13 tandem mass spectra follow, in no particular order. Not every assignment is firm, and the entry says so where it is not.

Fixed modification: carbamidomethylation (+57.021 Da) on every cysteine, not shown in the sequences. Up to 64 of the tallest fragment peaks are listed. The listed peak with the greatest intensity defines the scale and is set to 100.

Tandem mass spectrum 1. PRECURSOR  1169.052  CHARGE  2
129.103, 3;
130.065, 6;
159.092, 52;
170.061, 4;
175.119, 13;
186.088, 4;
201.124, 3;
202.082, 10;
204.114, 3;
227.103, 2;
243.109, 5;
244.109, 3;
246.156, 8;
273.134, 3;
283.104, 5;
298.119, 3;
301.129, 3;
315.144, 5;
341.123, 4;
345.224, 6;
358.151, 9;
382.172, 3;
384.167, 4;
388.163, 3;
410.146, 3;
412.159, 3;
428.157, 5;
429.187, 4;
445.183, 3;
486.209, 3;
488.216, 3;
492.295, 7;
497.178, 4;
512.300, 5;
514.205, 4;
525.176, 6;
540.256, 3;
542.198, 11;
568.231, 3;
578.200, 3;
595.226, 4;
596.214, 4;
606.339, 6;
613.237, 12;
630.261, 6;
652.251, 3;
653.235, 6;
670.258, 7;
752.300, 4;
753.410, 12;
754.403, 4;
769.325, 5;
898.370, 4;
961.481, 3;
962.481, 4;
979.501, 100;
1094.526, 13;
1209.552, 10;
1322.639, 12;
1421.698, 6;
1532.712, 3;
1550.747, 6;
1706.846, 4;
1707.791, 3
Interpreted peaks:
159.092 imm W
175.119 y1
186.088 internal NA
202.082 b2
227.103 internal PE
243.109 internal GNA
244.109 internal WG
246.156 y2
273.134 internal NW-CO
301.129 internal NW
345.224 y3
358.151 internal NWG
388.163 b3
428.157 b4-NH3
429.187 internal WGNA
445.183 b4
488.216 internal PEFN
492.295 y4
542.198 b5-NH3
606.339 y5
613.237 b6-NH3
630.261 b6
670.258 b7-NH3
753.410 y6
769.325 b8-NH3
898.370 b9-NH3
961.481 y8-H2O
962.481 y8-NH3
979.501 y8
1094.526 y9
1209.552 y10
1322.639 y11
1421.698 y12
1550.747 y13
1706.846 y15
Plausible peptides: {"SNWGNAGVEVLDDPEFNFVAR picked at isotope +1": 0.95}
From protein: STF2-like protein (NCU04314, Q7S7L2); Taxon: Neurospora crassa; Order not fixed by the main ion series: S1-N2, N5-A6, G7-V8, P14-E15

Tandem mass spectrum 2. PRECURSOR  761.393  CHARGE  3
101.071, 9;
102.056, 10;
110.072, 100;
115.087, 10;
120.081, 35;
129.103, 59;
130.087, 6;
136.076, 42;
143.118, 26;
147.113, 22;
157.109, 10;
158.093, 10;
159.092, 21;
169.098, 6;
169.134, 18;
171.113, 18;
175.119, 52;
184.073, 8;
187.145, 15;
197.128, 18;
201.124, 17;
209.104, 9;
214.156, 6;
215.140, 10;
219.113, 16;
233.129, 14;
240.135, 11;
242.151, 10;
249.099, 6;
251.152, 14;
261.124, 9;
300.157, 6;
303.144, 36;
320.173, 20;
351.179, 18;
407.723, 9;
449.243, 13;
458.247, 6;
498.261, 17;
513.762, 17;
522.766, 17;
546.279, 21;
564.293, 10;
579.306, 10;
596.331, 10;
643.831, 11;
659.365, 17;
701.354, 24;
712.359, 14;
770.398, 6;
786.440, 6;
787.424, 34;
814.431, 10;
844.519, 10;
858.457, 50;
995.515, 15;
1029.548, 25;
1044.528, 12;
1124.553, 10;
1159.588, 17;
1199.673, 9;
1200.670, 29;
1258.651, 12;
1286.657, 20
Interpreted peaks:
101.071 imm Q
102.056 imm E
110.072 imm H
120.081 imm F
136.076 imm Y
157.109 y1-H2O
158.093 y1-NH3
159.092 imm W
175.119 y1
187.145 internal IT-CO
197.128 internal IT-H2O
209.104 internal HA
214.156 internal QL-CO
215.140 internal IT
233.129 internal PY-CO
242.151 internal QL
251.152 internal HI
261.124 internal PY
351.179 b5(2+)
407.723 b6(2+)
449.243 b7-H2O(2+)
458.247 b7(2+)
498.261 y8(2+)
513.762 b8-H2O(2+)
522.766 b8(2+)
546.279 y4
564.293 b4
579.306 b9(2+)
643.831 b10(2+)
659.365 y5
701.354 b5
712.359 b11(2+)
770.398 y6-NH3
786.440 a6
787.424 y6
814.431 b6
858.457 y7
995.515 y8
1044.528 b8
1124.553 y9
1258.651 a10
1286.657 b10
Plausible peptides: {"RPYFHITELEHAQLANWR picked at isotope +1": 0.99}
From protein: mRNA splicing protein (NCU10810, A7UW79); Taxon: Neurospora crassa; Order not fixed by the main ion series: R1-F4, A15-W17

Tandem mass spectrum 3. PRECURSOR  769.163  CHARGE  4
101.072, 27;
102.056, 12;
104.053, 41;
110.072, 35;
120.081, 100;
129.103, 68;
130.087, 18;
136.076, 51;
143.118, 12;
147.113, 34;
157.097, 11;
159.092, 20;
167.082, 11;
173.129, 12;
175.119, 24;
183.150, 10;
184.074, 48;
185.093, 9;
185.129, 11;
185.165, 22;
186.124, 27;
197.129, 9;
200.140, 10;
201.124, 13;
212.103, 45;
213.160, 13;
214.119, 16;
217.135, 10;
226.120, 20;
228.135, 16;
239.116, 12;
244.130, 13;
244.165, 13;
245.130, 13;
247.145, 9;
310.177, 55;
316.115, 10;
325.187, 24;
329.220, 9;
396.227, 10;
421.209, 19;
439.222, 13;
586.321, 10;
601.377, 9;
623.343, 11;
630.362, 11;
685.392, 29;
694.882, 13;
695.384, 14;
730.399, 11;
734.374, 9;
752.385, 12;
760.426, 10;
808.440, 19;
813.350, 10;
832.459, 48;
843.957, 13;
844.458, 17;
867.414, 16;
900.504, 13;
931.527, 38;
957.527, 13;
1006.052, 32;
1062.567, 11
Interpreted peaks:
102.056 imm E
104.053 imm M
120.081 b3-H2O(2+)
129.103 y1-H2O
130.087 y1-NH3
136.076 imm Y
147.113 y1
173.129 internal TV-CO
185.129 internal LA
197.129 internal PV
200.140 b2
201.124 internal TV
212.103 internal PN
228.135 internal NL
247.145 internal VF
310.177 y2
316.115 internal DEA
325.187 internal PNL
396.227 internal PNLA
421.209 y3-H2O
439.222 y3
586.321 b6
623.343 y5
685.392 b7
734.374 y6-H2O
752.385 y6
808.440 y14(2+)
832.459 b8
843.957 y15(2+)
844.458 y15(2+) M+1
867.414 y7
900.504 y16(2+)
931.527 b9
957.527 y17(2+)
1006.052 y18(2+)
1062.567 b10
Plausible peptides: {"KAGIDTVFVMPNLAPRPVVTVDEALEYK picked at isotope +1": 0.98}
From protein: dihydroorotase (NCU04323, V5IMU0); Taxon: Neurospora crassa; Order not fixed by the main ion series: K1-A2, G3-T6, P15-V21, A24-L25

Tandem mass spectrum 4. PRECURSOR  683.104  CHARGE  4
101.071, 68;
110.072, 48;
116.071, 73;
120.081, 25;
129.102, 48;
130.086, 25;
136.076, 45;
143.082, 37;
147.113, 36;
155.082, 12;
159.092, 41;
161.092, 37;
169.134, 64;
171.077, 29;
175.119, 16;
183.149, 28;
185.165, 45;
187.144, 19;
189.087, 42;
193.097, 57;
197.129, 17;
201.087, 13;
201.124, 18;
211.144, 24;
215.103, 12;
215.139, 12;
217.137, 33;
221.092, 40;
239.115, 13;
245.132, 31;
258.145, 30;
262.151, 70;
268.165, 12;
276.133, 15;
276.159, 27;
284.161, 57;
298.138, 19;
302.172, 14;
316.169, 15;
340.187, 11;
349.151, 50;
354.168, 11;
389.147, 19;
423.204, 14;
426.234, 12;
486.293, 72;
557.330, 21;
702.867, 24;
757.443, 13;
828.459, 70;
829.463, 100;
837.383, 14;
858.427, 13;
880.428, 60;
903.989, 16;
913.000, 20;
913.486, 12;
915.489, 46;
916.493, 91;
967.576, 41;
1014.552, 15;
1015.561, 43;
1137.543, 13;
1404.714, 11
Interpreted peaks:
101.071 imm Q
110.072 imm H
129.102 y1-H2O
130.086 y1-NH3
147.113 y1
159.092 imm W
161.092 a2
171.077 b2-H2O
189.087 b2
258.145 y2-H2O
268.165 internal VAP
276.159 y2
284.161 b3-H2O
302.172 b3
340.187 internal PIE
389.147 internal DSW
486.293 y4
557.330 y5
757.443 y7
903.989 y16-H2O(2+)
913.000 y16(2+)
967.576 y9
Plausible peptides: {"STLVDSWDPEKQHHTPLTVAPIEK picked at isotope +1": 0.90}
From protein: Oxysterol binding protein (NCU08578, Q7S021); Taxon: Neurospora crassa; Order not fixed by the main ion series: S1-T2, V4-D8, P9-T15, P16-L17, T18-V19, P21-I22

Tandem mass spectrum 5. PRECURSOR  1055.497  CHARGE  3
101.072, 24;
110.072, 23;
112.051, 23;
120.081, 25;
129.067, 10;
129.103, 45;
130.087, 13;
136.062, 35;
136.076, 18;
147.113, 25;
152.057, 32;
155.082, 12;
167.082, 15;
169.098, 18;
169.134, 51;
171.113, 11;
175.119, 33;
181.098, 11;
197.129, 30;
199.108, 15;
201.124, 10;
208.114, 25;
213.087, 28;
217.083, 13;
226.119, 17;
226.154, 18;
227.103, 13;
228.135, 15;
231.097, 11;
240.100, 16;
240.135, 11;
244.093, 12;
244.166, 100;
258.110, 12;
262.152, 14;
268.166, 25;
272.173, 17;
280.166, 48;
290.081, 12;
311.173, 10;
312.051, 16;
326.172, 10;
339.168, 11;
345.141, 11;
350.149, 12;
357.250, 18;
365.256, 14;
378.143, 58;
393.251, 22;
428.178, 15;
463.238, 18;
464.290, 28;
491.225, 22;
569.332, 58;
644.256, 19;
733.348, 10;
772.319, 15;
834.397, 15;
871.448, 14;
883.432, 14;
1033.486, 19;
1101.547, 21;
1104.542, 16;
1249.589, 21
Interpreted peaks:
101.072 imm Q
129.103 y1-H2O
130.087 y1-NH3
147.113 y1
167.082 b2-H3PO4
226.154 y2-H2O
244.166 y2
268.166 internal PVA
280.166 b3-H3PO4
326.172 internal PDL
345.141 internal NET
350.149 a3
357.250 y3
378.143 b3
393.251 b4-H3PO4
428.178 internal PSNE
464.290 b5-H3PO4
491.225 b4
569.332 y5
644.256 internal PSNETD
871.448 y8
1101.547 y10
Plausible peptides: {"S(+79.97)PLIASTPSNETDQPVASSVTENSTPDLPK picked at isotope +2": 0.90}
From protein: Uncharacterized protein (NCU08452, Q7SC58); Taxon: Neurospora crassa; Order not fixed by the main ion series: S1-L3, A5-V20, T21-E22, N23-T25, P26-D27

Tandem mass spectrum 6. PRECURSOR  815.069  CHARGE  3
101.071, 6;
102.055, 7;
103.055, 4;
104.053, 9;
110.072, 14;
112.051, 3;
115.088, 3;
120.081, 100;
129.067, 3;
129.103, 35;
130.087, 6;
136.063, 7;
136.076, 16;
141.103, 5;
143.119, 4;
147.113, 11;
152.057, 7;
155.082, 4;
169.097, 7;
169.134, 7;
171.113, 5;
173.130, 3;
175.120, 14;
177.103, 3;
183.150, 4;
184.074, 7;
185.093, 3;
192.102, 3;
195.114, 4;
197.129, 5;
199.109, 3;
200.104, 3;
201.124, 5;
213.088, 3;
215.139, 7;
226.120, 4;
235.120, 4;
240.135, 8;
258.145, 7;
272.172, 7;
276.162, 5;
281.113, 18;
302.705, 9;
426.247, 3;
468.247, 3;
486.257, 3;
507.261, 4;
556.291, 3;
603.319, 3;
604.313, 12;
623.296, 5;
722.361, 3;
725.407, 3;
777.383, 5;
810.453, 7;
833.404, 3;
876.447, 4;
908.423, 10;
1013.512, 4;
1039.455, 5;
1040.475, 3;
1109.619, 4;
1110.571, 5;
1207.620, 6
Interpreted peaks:
102.055 imm E
104.053 imm M
110.072 imm H
129.103 y1-H2O
130.087 y1-NH3
147.113 y1
258.145 y2-H2O
426.247 b4-H3PO4
507.261 y9(2+)
603.319 y5
604.313 y11(2+)
623.296 b5
722.361 b6
777.383 y7
810.453 b8-H3PO4
833.404 b15(2+)
876.447 y8
908.423 b8
1013.512 y9
1039.455 b9
1110.571 y10
1207.620 y11
Plausible peptides: {"RSS(+79.97)LVVADMPVPPHVSSPMVEK picked at isotope +1": 0.55, "RS(+79.97)SLVVADMPVPPHVSSPMVEK picked at isotope +1": 0.45}
The peaks do not settle the modification site.
From protein: WD repeat protein (NCU01658, V5INC4); Taxon: Neurospora crassa

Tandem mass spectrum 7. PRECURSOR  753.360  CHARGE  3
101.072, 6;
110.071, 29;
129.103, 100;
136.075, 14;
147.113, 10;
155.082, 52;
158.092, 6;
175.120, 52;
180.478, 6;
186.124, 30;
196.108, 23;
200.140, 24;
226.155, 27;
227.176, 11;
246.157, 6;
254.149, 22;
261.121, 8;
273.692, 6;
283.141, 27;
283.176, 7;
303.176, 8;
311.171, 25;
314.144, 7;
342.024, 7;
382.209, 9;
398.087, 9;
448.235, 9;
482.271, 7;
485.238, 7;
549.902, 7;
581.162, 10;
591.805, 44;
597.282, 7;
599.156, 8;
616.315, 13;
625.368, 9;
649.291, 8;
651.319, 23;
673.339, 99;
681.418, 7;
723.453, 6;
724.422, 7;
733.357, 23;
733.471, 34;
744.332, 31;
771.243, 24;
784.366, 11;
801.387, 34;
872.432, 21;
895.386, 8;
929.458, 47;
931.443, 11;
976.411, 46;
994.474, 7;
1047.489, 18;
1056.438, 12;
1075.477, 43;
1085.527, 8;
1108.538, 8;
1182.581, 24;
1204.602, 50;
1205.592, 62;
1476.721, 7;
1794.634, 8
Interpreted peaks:
101.072 imm Q
110.071 imm H
136.075 imm Y
158.092 y1-NH3
175.120 y1
254.149 internal GVP
303.176 y2
311.171 internal GVPG
314.144 internal GAQG
382.209 internal PGVGA
485.238 y4-NH3
591.805 y13(2+)
616.315 y6
673.339 y7
784.366 y8-NH3
801.387 y8
872.432 y9
929.458 y10
976.411 b11
1047.489 a12
1075.477 b12
1085.527 y12
1182.581 y13
Plausible peptides: {"STYTSHGGGAGVPGVGAQGGGAQQR picked at isotope +1": 0.90}
From protein: DNA-directed RNA polymerase III subunit RPC6 (NCU00727, Q7SEF1); Taxon: Neurospora crassa; Order not fixed by the main ion series: S1-G11, G14-V15, G20-Q23

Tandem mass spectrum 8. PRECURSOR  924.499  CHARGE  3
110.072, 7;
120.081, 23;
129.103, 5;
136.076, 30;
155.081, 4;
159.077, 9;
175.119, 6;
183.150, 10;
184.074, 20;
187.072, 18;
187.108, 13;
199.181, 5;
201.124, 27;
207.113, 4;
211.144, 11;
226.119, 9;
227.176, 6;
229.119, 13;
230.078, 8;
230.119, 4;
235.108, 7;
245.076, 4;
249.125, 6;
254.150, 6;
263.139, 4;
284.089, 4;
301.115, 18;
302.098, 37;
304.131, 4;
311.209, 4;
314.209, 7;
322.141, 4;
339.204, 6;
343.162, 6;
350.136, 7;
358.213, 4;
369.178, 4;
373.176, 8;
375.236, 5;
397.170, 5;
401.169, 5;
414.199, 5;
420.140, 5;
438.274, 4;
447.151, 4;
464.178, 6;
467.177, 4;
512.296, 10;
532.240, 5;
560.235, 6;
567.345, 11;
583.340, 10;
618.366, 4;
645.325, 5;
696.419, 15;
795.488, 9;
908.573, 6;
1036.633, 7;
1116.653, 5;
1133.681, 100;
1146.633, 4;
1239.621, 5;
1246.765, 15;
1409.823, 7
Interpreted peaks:
110.072 imm H
136.076 imm Y
155.081 internal PG
159.077 a2
175.119 y1
183.150 internal LP-CO
187.072 b2
199.181 internal LL-CO
201.124 internal SL
207.113 internal YA-CO
211.144 internal LP
226.119 internal PGA
227.176 internal LL
230.078 internal ND
235.108 internal YA
245.076 internal ED
263.139 internal VY
284.089 b3-H2O
301.115 internal NDA
302.098 b3
304.131 internal YAS-H2O
314.209 internal SLL
322.141 internal YAS
339.204 internal LPGA
343.162 internal LND
350.136 internal DAY
358.213 y3-NH3
373.176 a4
375.236 y3
401.169 b4
414.199 internal LNDA
438.274 internal PGALV
464.178 internal NDAY
512.296 y4
567.345 y11(2+)
583.340 y5
696.419 y6
795.488 y7
908.573 y8
1036.633 y10
1116.653 y11-NH3
1133.681 y11
1246.765 y12
1409.823 y13
Plausible peptides: {"GEDVYASLLLNDAYLPGALVLAHSLR picked at isotope +1": 0.95, "GEDVYASLLLN(+0.98)DAYLPGALVLAHSLR": 0.05}
Deamidation and a 13C precursor both add about 1 Da.
From protein: Glycogenin (gnn, V5ILS6); Taxon: Neurospora crassa; Order not fixed by the main ion series: G1-E2, Y5-A13, G17-A18, S24-L25

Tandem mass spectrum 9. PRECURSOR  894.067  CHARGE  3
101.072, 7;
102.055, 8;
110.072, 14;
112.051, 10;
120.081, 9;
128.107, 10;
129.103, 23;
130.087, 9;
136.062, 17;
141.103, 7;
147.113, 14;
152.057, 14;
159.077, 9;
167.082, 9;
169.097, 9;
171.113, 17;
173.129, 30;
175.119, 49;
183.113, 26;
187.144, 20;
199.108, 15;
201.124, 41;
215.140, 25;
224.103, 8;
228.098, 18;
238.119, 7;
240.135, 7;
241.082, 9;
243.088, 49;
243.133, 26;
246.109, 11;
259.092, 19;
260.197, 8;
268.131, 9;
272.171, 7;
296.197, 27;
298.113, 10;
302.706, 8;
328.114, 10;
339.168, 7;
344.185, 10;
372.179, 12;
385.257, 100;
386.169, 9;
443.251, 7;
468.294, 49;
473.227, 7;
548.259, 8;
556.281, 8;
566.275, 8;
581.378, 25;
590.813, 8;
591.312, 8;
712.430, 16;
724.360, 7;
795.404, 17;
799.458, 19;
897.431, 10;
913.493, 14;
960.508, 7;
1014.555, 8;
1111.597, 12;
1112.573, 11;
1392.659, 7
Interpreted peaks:
102.055 imm E
159.077 internal SA
171.113 internal AV
173.129 a2
175.119 y1
183.113 b2-H2O
187.144 internal TI-CO
199.108 internal PT
201.124 b2
215.140 internal TI
228.098 internal SAS-H2O
241.082 internal EE-H2O
243.133 internal IE
246.109 internal SAS
259.092 internal EE
296.197 b3-H2O
344.185 internal TIE
372.179 internal IEE
385.257 y3
443.251 b4
468.294 y4-H3PO4
473.227 internal TIEE
548.259 y4-H2O
566.275 y4
581.378 y5-H3PO4
799.458 y7-H3PO4
897.431 y7
913.493 y8-H3PO4
1111.597 y10-H3PO4
Plausible peptides: {"VTIEESASSAVNGGS(+79.97)PTNSMLT(+79.97)PIR picked at isotope +2": 0.85, "VTIEES(+79.97)ASSAVNGGSPTNSMLT(+79.97)PIR picked at isotope +2": 0.05}
The peaks do not settle the modification site.
From protein: Mevalonate kinase (NCU03633, Q1K7Q1); Taxon: Neurospora crassa; Order not fixed by the main ion series: V1-T2, I3-E4, E5-N18, S19-L21, P23-I24

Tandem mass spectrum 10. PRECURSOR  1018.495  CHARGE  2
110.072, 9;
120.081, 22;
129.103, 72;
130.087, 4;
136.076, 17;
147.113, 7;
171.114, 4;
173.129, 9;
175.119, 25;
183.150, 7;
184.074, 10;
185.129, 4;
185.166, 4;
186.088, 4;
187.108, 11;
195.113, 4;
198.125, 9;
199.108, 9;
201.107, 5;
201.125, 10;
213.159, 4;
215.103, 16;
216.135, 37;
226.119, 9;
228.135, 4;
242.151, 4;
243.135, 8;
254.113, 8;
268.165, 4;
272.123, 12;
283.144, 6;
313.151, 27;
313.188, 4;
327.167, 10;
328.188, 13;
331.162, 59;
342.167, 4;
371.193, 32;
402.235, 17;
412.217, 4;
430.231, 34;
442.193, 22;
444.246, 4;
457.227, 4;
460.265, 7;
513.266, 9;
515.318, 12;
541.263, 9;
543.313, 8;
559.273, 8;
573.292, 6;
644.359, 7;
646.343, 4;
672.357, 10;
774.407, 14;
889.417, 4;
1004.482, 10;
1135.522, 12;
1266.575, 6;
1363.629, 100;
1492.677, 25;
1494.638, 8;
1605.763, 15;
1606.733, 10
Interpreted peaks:
175.119 y1
185.166 internal VI-CO
187.108 internal DV-CO
198.125 b2-H2O
199.108 b2-NH3
213.159 internal VI
215.103 internal DV
216.135 b2
243.135 internal IE
313.151 b3-H2O
328.188 internal DVI
331.162 b3
402.235 a4
412.217 b4-H2O
430.231 b4
457.227 internal DVIE
460.265 y3
515.318 a5
543.313 b5
559.273 y8-H2O(2+)
644.359 a6
646.343 y4
672.357 b6
774.407 y5
1004.482 y7
1135.522 y8
1266.575 y9
1363.629 y10
1492.677 y11
1605.763 y12
Plausible peptides: {"SKDVIEPMMTEQWWVR picked at isotope +1": 0.99}
From protein: Valine--tRNA ligase, mitochondrial (cyt-20, P28350); Taxon: Neurospora crassa; Order not fixed by the main ion series: S1-K2, T10-E11, W14-V15

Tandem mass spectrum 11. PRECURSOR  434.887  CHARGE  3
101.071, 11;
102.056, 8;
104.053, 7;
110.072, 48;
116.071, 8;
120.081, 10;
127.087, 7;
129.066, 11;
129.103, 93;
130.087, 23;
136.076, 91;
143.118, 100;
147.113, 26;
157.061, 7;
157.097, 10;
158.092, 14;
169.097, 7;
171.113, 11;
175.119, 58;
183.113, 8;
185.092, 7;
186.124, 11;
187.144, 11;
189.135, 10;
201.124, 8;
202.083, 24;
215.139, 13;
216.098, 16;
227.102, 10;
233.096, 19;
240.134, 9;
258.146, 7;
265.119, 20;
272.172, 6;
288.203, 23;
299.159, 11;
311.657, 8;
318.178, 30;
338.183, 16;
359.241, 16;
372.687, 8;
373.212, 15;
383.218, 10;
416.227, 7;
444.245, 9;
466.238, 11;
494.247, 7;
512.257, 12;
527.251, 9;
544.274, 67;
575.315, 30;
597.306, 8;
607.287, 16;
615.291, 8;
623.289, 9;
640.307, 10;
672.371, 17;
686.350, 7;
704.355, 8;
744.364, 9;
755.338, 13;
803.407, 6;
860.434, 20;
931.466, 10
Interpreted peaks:
102.056 imm E
104.053 imm M
143.118 a2
158.092 y1-NH3
171.113 b2
175.119 y1
240.134 b3-H2O
258.146 b3
318.178 y2
466.238 y8(2+)
527.251 y4-NH3
544.274 y4
672.371 y5
803.407 y6
860.434 y7
931.466 y8
Plausible peptides: {"GISNAGMKPEE(+14.02)R": 0.85, "GISNAGMKPE(+14.02)ER": 0.05}
The peaks do not settle the modification site.
From protein: Probable pyridoxal 5'-phosphate synthase subunit pdx-1 (pdx-1, Q9C1K6); Taxon: Neurospora crassa; Order not fixed by the main ion series: G1-I2, P9-E10

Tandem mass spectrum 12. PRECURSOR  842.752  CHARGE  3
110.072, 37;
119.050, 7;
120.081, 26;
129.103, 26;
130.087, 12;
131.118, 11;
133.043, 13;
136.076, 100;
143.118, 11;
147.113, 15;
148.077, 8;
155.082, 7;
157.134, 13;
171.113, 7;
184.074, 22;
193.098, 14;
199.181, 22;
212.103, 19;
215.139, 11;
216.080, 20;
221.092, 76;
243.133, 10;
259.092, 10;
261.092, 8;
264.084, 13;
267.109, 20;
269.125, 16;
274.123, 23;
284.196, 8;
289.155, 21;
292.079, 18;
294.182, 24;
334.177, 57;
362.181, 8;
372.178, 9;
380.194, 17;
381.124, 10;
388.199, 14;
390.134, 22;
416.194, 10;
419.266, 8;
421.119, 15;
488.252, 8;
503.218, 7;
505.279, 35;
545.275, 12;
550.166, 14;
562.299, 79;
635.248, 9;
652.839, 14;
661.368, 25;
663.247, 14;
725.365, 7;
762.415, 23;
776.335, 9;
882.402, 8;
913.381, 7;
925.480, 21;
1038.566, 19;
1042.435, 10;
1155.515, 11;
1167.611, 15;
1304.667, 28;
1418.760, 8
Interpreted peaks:
110.072 imm H
120.081 imm F
129.103 y1-H2O
130.087 y1-NH3
133.043 imm C(cam)
136.076 imm Y
143.118 internal GI-CO
147.113 y1
155.082 internal GP
171.113 internal GI
193.098 a2
212.103 internal PN
215.139 internal EI-CO
221.092 b2
243.133 internal EI
259.092 internal E(+14.02)D
264.084 internal CM-CO
267.109 internal HE
269.125 internal GPN
274.123 internal IC
284.196 internal GII
292.079 internal CM
294.182 y2
334.177 b3
362.181 internal IHE-H2O
372.178 internal E(+14.02)DL
380.194 internal IHE
390.134 internal ME(+14.02)D
416.194 internal GPNF
488.252 y4-NH3
503.218 internal ME(+14.02)DL
505.279 y4
545.275 y5-NH3
550.166 internal CME(+14.02)D
562.299 y5
652.839 y11(2+)
661.368 y6
762.415 y7
925.480 y8
1038.566 y9
1167.611 y10
1304.667 y11
Plausible peptides: {"YGIICME(+14.02)DLIHEIYTVGPNFK": 0.60, "YGIICMED(+14.02)LIHEIYTVGPNFK": 0.25}
The peaks do not settle the modification site.
From protein: Large ribosomal subunit protein uL30 (rpl-7, Q7SBD5); Taxon: Neurospora crassa

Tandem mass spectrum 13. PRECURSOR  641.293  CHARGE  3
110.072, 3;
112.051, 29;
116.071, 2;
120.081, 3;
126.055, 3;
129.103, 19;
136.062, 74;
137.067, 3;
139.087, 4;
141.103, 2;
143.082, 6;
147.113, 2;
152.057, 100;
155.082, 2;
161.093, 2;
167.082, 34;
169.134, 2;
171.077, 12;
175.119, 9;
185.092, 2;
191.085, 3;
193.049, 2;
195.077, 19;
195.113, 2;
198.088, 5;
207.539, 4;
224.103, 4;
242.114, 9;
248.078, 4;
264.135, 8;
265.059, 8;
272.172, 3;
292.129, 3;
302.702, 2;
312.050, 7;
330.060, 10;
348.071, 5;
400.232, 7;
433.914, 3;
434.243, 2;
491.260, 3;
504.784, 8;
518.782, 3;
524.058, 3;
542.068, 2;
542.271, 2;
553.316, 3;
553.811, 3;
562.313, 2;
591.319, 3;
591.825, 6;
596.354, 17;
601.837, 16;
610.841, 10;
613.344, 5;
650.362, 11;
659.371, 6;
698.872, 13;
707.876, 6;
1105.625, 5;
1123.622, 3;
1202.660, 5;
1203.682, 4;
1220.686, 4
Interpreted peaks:
171.077 b2-H3PO4
175.119 y1
242.114 b3-H3PO4
400.232 y3
504.784 y10-H2O(2+)
553.316 y11-H2O(2+)
553.811 y11-NH3(2+)
562.313 y11(2+)
596.354 y5
601.837 y12-H2O(2+)
610.841 y12(2+)
650.362 y13-H2O(2+)
659.371 y13(2+)
1105.625 y11-H2O
1123.622 y11
1202.660 y12-H2O
1220.686 y12
Plausible peptides: {"S(+79.97)TAPS(+79.97)PPPSAGSKPVPQR picked at isotope +1": 0.25, "ST(+79.97)APS(+79.97)PPPSAGSKPVPQR picked at isotope +1": 0.15, "S(+79.97)TAPSPPPSAGS(+79.97)KPVPQR picked at isotope +1": 0.10, "S(+79.97)TAPSPPPS(+79.97)AGSKPVPQR picked at isotope +1": 0.10}
The peaks do not settle the modification site.

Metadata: The biological material was derived from Neurospora crassa. The protease here was trypsin. Which instrument? Q Exactive.